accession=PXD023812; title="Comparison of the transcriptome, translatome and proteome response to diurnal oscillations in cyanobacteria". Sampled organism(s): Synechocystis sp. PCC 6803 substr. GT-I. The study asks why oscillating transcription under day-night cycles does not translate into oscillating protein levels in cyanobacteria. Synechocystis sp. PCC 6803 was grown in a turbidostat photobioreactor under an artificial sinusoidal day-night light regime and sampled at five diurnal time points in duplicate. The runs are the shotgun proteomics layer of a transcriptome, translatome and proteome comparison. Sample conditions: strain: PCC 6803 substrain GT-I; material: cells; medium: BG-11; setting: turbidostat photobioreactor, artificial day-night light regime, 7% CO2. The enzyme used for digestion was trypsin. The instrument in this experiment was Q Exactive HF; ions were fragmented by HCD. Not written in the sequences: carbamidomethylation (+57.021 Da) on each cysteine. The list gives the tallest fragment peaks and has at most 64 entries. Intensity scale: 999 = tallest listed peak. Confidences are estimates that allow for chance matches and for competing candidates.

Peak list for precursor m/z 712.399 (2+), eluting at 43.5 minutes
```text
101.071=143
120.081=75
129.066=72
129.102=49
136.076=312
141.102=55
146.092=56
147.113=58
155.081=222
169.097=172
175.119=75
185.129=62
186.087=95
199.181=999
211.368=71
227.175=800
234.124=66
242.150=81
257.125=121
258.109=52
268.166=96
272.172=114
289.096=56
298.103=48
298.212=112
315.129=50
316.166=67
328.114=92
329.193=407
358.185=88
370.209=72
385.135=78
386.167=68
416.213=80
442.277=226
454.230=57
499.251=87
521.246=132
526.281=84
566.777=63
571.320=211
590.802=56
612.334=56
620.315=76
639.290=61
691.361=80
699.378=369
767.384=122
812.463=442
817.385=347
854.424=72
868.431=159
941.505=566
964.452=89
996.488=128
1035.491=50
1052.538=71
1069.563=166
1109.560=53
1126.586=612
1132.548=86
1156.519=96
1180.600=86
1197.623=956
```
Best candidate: LLAGQELQELGPR, probability 0.99
Modifications: none; Molecular formula: C62H106N18O20; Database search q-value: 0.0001; Protein match: DNA topoisomerase 4 subunit A (parC, P73077); Residues: 719-731; Taxon: Synechocystis sp.; Observed mass: 1422.783 Da; Residues whose order the peaks leave open: none
Peaks accounted for:
```text
101.071=143 "imm Q"
120.081=75 "?"
129.066=72 "int. AG"
129.102=49 "?"
136.076=312 "?"
141.102=55 "?"
146.092=56 "?"
147.113=58 "?"
155.081=222 "int. GP"
169.097=172 "?"
175.119=75 "y1"
185.129=62 "int. LA"
186.087=95 "int. GQ"
199.181=999 "a2"
211.368=71 "?"
227.175=800 "b2"
234.124=66 "?"
242.150=81 "int. LQ"
257.125=121 "int. AGQ"
258.109=52 "int. QE"
268.166=96 "int. LGP"
272.172=114 "y2"
289.096=56 "?"
298.103=48 "?"
298.212=112 "b3"
315.129=50 "int. GQE"
316.166=67 "?"
328.114=92 "?"
329.193=407 "y3"
358.185=88 "?"
370.209=72 "int. LAGQ"
385.135=78 "?"
386.167=68 "int. AGQE"
416.213=80 "?"
442.277=226 "y4"
454.230=57 "?"
499.251=87 "int. QELQ"
521.246=132 "?"
526.281=84 "y9-H2O^2"
566.777=63 "?"
571.320=211 "y5"
590.802=56 "y11-NH3^2"
612.334=56 "b6"
620.315=76 "?"
639.290=61 "?"
691.361=80 "?"
699.378=369 "y6"
767.384=122 "?"
812.463=442 "y7"
817.385=347 "?"
854.424=72 "?"
868.431=159 "?"
941.505=566 "y8"
964.452=89 "?"
996.488=128 "?"
1035.491=50 "?"
1052.538=71 "y9-NH3"
1069.563=166 "y9"
1109.560=53 "y10-NH3"
1126.586=612 "y10"
1132.548=86 "?"
1156.519=96 "?"
1180.600=86 "y11-NH3"
1197.623=956 "y11"
```